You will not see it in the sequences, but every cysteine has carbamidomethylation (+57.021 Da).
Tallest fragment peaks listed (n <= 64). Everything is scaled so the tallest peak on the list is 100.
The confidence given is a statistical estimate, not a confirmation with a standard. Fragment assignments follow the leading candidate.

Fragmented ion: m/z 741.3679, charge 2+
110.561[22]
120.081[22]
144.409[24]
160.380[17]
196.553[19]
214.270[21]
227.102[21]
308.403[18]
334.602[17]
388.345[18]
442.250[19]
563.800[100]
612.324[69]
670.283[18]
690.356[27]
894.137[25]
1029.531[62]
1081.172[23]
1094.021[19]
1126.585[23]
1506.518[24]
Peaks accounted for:
- y6, 690.36
- y9 +PEL, 1029.53
- y10 +P, 1126.59
- y10(2+), 563.80
- y11(2+) +P, 612.32
- internal EP, 227.10
Sequences that fit: {"EEPPPELAAEMLR": "fairly high, 90%"}
Theoretical neutral mass: 1480.7232 Da
Intensity explained: 50%
Backbone bonds with an ion: 4 of 12
Source protein: Glycerate kinase (GLYCTK, A0A671W8V3)
Residues: 356-368
Taxon: Sparus aurata
Residues the ladder does not order: P5-L7, A8-R13

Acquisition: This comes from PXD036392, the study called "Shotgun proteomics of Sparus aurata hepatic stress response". Organism(s): Sparus aurata. Sample conditions: material: liver; trial: net handling; time: 45 days. Peptides were generated by digestion with trypsin. Mass spectrometer used: Q Exactive.